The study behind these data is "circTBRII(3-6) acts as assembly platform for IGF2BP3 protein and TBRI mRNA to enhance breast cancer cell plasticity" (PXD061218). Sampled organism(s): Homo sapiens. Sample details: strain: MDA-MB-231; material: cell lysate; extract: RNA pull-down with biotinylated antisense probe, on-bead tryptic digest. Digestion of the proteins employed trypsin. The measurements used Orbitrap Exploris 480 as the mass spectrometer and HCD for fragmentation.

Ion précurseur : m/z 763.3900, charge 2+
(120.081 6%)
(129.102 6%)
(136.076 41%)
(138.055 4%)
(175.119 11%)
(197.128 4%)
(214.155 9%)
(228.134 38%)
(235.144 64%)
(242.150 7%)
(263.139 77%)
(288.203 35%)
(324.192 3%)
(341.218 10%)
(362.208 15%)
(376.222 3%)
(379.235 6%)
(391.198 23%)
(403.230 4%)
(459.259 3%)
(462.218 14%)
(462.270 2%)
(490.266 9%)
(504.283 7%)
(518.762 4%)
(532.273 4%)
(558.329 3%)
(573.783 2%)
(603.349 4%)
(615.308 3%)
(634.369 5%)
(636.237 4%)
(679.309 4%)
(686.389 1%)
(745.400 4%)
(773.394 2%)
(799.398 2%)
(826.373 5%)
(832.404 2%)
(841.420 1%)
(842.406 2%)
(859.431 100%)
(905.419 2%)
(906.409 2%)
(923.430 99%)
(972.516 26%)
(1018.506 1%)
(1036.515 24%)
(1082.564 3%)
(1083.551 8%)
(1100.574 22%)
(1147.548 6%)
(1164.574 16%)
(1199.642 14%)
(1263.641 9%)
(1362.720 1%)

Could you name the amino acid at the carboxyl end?
R = arginine.

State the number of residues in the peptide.
The peptide has 12 residues.

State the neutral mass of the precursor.
Applying (m/z − 1.00728) × 2 yields 1524.765 Da.

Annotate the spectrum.
120.081 = imm(F), 136.076 = imm(Y), 175.119 = y1, 214.155 = internal QL-CO, 228.134 = internal VQ, 235.144 = a2, 242.150 = internal QL, 263.139 = b2, 288.203 = y2, 341.218 = internal VQL, 362.208 = b3, 391.198 = internal YVQ, 403.230 = y3, 462.218 = y7++, 462.270 = a4, 490.266 = b4, 504.283 = internal YVQL, 518.762 = y8++, 532.273 = y4, 573.783 = y9-H2O++, 603.349 = b5, 615.308 = y5-CH4SO, 636.237 = internal PFM[Oxidation]ED, 679.309 = y5, 826.373 = y6, 859.431 = y7-CH4SO, 905.419 = y7-H2O, 906.409 = y7-NH3, 923.430 = y7, 972.516 = y8-CH4SO, 1018.506 = y8-H2O, 1036.515 = y8, 1100.574 = y9-CH4SO, 1147.548 = y9-NH3, 1164.574 = y9, 1199.642 = y10-CH4SO, 1263.641 = y10

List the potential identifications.
VYVQLPFM[Oxidation]EDLR
How sure: confident

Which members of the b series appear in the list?
b2, b3, b4 and b5.

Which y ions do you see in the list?
y1, y2, y3, y4, y5, y6, y7, y8, y9 and y10.